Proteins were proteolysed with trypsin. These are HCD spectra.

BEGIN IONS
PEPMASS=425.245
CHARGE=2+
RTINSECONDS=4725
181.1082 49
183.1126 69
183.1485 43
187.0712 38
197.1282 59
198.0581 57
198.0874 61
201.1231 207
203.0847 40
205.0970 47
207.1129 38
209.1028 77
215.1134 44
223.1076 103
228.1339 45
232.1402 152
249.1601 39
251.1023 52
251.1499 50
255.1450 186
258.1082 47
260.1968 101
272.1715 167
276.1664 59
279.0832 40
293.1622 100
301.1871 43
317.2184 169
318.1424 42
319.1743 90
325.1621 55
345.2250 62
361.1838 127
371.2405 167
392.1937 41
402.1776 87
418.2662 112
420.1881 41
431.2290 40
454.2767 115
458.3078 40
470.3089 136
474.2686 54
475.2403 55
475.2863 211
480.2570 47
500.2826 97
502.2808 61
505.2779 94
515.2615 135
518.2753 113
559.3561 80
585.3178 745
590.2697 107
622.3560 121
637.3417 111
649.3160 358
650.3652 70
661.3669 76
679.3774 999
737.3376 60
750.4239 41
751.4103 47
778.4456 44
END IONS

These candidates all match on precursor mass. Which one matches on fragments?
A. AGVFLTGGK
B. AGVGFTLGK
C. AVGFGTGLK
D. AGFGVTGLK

The answer is AVGFGTGLK, option C.

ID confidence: very strong
Peak annotations:
201.1231	y_4-NH3++
228.1339	b_3+
260.1968	y_2+
317.2184	y_3+
418.2662	y_4+
475.2863	y_5+
515.2615	b_6-H2O+
622.3560	y_6+
661.3669	y_7-H2O+
679.3774	y_7+
778.4456	y_8+